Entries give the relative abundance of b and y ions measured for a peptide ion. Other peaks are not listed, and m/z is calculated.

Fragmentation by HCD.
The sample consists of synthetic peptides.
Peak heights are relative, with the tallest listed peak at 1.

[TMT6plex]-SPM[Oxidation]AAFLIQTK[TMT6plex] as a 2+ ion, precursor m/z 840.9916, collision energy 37
317.202 = 1.000 b1
376.276 = 0.510 y1
477.323 = 0.500 y2
561.290 = 0.050 b3
605.382 = 0.720 y3
632.328 = 0.080 b4
682.894 = 0.050 y10(2+)
703.365 = 0.100 b5
718.466 = 0.590 y4
831.550 = 0.330 y5
850.433 = 0.140 b6
963.517 = 0.150 b7
978.619 = 0.360 y6
1049.656 = 0.250 y7
1076.601 = 0.090 b8
1120.693 = 0.170 y8
1305.707 = 0.030 b10
1364.781 = 0.050 y10

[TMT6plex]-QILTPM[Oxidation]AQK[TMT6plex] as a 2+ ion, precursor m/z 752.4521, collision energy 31
358.229 = 0.600 b1
376.276 = 0.210 y1
410.233 = 0.030 y5(2+)
460.757 = 0.020 y6(2+)
471.313 = 0.610 b2
504.334 = 0.110 y2
575.371 = 0.070 y3
584.397 = 0.570 b3
685.445 = 1.000 b4
819.460 = 0.670 y5
920.507 = 0.290 y6
1033.591 = 0.250 y7
1128.628 = 0.070 b8
1146.675 = 0.210 y8

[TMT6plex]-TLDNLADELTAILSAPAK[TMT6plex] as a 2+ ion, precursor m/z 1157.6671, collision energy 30
331.218 = 0.090 b1
376.276 = 0.240 y1
444.302 = 0.070 b2
447.313 = 0.020 y2
544.366 = 1.000 y3
559.329 = 0.420 b3
615.403 = 0.270 y4
673.372 = 0.130 b4
702.435 = 0.320 y5
786.456 = 0.180 b5
815.519 = 0.330 y6
857.493 = 0.160 b6
928.603 = 0.140 y7
972.520 = 0.360 b7
999.640 = 0.130 y8
1100.688 = 0.150 y9
1213.772 = 0.070 y10
1214.647 = 0.180 b9
1315.694 = 0.130 b10
1342.814 = 0.150 y11
1386.731 = 0.180 b11
1457.841 = 0.070 y12
1499.815 = 0.240 b12
1528.878 = 0.080 y13
1612.900 = 0.140 b13
1641.962 = 0.020 y14
1699.932 = 0.060 b14
1756.005 = 0.090 y15
1770.969 = 0.050 b15
1871.032 = 0.020 y16

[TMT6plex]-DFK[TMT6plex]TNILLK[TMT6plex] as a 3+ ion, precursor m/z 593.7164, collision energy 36
345.197 = 0.340 b1
376.276 = 0.530 y1
425.265 = 0.150 b3(2+)
475.789 = 0.140 b4(2+)
489.360 = 0.660 y2
492.266 = 0.070 b2
532.811 = 1.000 b5(2+)
589.353 = 0.770 b6(2+)
602.444 = 0.640 y3
644.442 = 0.120 y7(2+)
645.895 = 0.790 b7(2+)
702.437 = 0.360 b8(2+)
715.528 = 0.180 y4
717.976 = 0.520 y8(2+)
829.571 = 0.140 y5
849.523 = 0.020 b3
930.619 = 0.150 y6
1064.614 = 0.070 b5
1177.698 = 0.080 b6
1290.782 = 0.080 b7
1403.866 = 0.050 b8

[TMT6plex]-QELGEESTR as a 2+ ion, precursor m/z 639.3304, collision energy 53
175.119 = 1.000 y1
276.167 = 0.160 y2
358.229 = 0.760 b1
363.199 = 0.350 y3
487.271 = 0.980 b2
492.241 = 0.170 y4
600.355 = 0.230 b3
621.284 = 0.020 y5
657.377 = 0.340 b4
678.305 = 0.050 y6
786.419 = 0.150 b5
791.389 = 0.060 y7
915.462 = 0.020 b6
1103.542 = 0.010 b8

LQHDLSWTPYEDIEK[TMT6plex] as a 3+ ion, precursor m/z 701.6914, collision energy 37
242.150 = 0.060 b2
376.276 = 0.830 y1
379.209 = 0.080 b3
494.236 = 0.190 b4
505.318 = 1.000 y2
561.798 = 0.060 y7(2+)
607.320 = 0.110 b5
618.402 = 0.370 y3
694.352 = 0.160 b6
733.429 = 0.430 y4
862.472 = 0.340 y5
880.431 = 0.050 b7
931.462 = 0.030 y13(2+)
981.479 = 0.080 b8
1025.535 = 0.140 y6
1122.588 = 0.120 y7

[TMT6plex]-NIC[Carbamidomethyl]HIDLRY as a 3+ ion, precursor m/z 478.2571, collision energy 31
182.081 = 0.080 y1
338.182 = 0.030 y2
340.192 = 0.010 y5(2+)
344.213 = 0.290 b1
377.697 = 0.260 b4(2+)
408.722 = 0.090 y6(2+)
434.239 = 0.040 b5(2+)
451.266 = 0.770 y3
457.297 = 0.490 b2
488.737 = 0.020 y7(2+)
491.753 = 0.320 b6(2+)
566.293 = 0.680 y4
617.328 = 1.000 b3
679.377 = 0.500 y5
754.387 = 0.190 b4
816.436 = 0.260 y6
976.467 = 0.050 y7

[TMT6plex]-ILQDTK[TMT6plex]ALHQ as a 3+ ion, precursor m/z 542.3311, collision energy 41
147.076 = 0.220 y1
284.135 = 0.300 y2
343.254 = 0.370 b1
397.219 = 0.020 y3
456.338 = 0.340 b2
468.257 = 0.020 y4
579.368 = 1.000 b6(2+)
584.397 = 0.140 b3
614.887 = 0.920 b7(2+)
671.429 = 0.220 b8(2+)
699.424 = 0.370 b4
800.472 = 0.060 b5
1157.729 = 0.040 b6
1228.767 = 0.010 b7

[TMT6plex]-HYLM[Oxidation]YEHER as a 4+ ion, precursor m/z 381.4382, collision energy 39
175.119 = 0.410 y1
184.118 = 0.210 b1(2+)
221.114 = 0.140 y3(2+)
265.650 = 0.090 b2(2+)
285.635 = 0.020 y4(2+)
304.162 = 0.330 y2
322.192 = 0.100 b3(2+)
367.167 = 0.090 y5(2+)
367.229 = 1.000 b1
395.710 = 0.050 b4(2+)
440.685 = 0.030 y6(2+)
441.220 = 0.390 y3
497.227 = 0.010 y7(2+)
530.292 = 0.300 b2
570.263 = 0.250 y4
643.377 = 0.070 b3
733.326 = 0.170 y5

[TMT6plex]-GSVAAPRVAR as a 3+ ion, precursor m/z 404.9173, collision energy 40
175.119 = 1.000 y1
246.156 = 0.110 y2
287.192 = 0.110 b1
299.693 = 0.090 y5(2+)
335.211 = 0.060 y6(2+)
345.224 = 0.170 y3
370.730 = 0.070 y7(2+)
374.224 = 0.660 b2
420.264 = 0.040 y8(2+)
434.764 = 0.080 b7(2+)
463.780 = 0.060 y9(2+)
473.292 = 0.880 b3
484.298 = 0.150 b8(2+)
544.329 = 0.630 b4
615.366 = 0.110 b5
712.419 = 0.030 b6
740.453 = 0.090 y7